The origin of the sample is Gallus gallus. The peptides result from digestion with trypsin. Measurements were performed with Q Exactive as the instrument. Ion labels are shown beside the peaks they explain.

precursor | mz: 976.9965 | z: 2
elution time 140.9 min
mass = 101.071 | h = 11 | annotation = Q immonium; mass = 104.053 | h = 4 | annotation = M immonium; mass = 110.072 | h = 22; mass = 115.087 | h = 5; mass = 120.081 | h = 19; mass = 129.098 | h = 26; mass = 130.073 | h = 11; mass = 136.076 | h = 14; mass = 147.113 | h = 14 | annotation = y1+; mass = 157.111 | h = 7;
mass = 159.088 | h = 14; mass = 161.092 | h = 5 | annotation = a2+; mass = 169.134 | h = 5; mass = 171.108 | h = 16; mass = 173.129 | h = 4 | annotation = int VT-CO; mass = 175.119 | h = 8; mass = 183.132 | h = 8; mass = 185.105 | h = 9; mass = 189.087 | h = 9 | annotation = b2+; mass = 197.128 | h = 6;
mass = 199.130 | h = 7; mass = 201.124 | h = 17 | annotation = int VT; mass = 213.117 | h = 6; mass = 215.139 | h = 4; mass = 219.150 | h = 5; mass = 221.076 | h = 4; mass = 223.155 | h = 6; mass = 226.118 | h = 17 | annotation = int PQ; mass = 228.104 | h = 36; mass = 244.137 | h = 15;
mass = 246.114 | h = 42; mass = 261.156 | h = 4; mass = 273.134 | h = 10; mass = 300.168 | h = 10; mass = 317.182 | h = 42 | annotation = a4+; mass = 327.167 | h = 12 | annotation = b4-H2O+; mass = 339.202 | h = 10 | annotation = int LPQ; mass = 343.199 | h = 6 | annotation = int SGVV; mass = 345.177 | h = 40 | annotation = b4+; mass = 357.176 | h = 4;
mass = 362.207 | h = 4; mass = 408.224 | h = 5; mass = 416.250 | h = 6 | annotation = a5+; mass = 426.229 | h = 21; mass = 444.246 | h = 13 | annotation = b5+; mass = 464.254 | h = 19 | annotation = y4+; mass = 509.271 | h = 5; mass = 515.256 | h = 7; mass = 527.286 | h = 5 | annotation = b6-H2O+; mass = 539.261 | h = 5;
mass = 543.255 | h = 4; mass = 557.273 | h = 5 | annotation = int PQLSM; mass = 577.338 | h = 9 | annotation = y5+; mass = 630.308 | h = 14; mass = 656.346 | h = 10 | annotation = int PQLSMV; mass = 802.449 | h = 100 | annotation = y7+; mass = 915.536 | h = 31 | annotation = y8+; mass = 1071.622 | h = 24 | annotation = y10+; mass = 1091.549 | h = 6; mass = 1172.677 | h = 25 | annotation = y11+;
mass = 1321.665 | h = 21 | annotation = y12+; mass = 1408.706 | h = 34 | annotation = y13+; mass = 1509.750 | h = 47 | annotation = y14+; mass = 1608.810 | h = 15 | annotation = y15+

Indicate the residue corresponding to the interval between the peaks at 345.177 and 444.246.
The spacing comes out at 99.069. That corresponds to valine (V), residue mass 99.068.

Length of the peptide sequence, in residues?
The peptide has 19 residues.

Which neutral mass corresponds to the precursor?
Applying (m/z − 1.00728) × 2 yields 1951.978 Da.

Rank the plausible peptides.
- TSGVVTSC(mmts)TGVLPQLSMVK	firm, 99%

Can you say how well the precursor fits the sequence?
The m/z calculates to 976.9963, so the error is +0.2 ppm.

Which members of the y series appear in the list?
y1, y4, y5, y7, y8, y10, y11, y12, y13, y14 and y15.

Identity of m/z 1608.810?
The peak at m/z 1608.810 belongs to y15+, i.e. the last 15 residues (VTSCTGVLPQLSMVK), charge 1+.